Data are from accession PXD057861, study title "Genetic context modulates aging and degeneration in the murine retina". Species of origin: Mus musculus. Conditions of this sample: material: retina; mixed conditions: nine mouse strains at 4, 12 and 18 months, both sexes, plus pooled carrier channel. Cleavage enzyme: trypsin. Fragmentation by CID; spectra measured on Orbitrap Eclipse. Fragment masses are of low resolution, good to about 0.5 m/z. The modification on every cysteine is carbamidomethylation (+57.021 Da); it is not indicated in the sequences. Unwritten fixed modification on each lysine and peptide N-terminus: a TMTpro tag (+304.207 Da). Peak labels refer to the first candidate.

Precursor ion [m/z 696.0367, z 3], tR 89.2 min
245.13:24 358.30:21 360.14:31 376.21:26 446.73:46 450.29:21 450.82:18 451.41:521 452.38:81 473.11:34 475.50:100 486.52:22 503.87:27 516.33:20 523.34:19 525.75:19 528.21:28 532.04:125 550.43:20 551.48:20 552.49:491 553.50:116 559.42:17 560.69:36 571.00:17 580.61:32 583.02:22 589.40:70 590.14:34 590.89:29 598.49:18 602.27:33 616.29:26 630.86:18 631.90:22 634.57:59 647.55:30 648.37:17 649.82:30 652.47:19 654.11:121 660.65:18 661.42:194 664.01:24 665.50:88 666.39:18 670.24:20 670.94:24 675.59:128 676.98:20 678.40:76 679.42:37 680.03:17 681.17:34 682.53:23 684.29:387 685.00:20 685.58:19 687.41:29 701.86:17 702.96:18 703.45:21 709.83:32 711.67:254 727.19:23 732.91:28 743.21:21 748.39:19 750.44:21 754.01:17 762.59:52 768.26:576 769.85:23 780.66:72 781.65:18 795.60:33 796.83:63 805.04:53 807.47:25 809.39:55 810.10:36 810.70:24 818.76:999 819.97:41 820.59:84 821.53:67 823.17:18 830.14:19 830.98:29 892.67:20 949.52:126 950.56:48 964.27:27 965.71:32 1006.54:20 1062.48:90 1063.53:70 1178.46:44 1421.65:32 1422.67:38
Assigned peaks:
b1 376.21
y1 451.41
y1 iso1 452.38
b6++ 475.50
b7++ 532.04
y2 552.49
y2 iso1 553.50
b8++ 589.40
y3-H2O 647.55
b9++ 654.11
y3 665.50
y3 iso1 666.39
b10++ 711.67
y9++ 727.19
y4-H2O 762.59
b11++ 768.26
y4 780.66
y4 iso1 781.65
b12++ 818.76
b5 820.59
b6 949.52
b6 iso1 950.56
b7 1062.48
b7 iso1 1063.53
b10 1421.65
Candidates:
#1 ANGSWELDEDLTK (0.99)
Elemental formula: C79[13C]14H146N18[15N]4O31
Precursor mass error: +0.3 ppm
Cleavages seen: 10 of 12
Source protein: von Willebrand factor A domain-containing protein 5A (Vwa5a, Q99KC8)
Location: 697-709
Taxon: Mus musculus
Order not shown by the fragments: N2-S4